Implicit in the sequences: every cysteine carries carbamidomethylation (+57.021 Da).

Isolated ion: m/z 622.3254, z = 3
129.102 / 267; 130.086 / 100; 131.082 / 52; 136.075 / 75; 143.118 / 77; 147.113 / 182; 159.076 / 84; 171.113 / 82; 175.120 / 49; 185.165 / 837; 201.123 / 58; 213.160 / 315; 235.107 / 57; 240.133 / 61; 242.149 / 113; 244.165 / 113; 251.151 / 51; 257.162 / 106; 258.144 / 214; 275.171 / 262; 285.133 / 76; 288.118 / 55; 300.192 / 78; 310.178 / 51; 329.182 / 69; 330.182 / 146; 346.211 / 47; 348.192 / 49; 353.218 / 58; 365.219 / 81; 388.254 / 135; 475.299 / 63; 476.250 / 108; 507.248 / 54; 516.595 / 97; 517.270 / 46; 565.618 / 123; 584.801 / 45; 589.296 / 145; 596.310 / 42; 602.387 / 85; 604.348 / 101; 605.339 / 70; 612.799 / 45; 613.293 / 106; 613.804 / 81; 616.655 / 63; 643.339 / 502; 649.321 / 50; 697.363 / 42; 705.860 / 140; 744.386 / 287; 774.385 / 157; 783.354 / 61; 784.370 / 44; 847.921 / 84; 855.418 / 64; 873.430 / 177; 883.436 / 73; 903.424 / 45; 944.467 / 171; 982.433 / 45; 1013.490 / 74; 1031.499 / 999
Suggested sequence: VAFHLEKENEKETYK
Match confidence: probable
Alternatives: none found
Formula: C84H129N21O27
Monoisotopic mass: 1863.9367 Da
Mass error: +9.5 ppm
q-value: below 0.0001
Neutral mass: 1863.954 Da
Stretches of unproven order: K7-T13
Marked peaks:
* 129.102 = y1-H2O
* 130.086 = y1-NH3
* 136.075 = Y immonium
* 143.118 = a2
* 147.113 = y1
* 171.113 = b2
* 310.178 = y2
* 516.595 = y12 3+
* 565.618 = y13 3+
* 584.801 = y9 2+
* 589.296 = y14 3+
* 616.655 = precursor-NH3 3+
* 649.321 = y10 2+
* 697.363 = b6
* 705.860 = y11 2+
* 774.385 = y12 2+
* 847.921 = y13 2+
* 883.436 = y14 2+

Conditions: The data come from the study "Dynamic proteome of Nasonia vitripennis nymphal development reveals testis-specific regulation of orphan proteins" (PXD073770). In terms of species, the sample is from Nasonia vitripennis. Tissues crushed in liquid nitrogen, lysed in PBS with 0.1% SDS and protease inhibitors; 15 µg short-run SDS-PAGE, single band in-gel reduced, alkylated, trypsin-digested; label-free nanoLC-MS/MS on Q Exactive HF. Digestion protease: trypsin. The mass spectrometer was Q Exactive HF.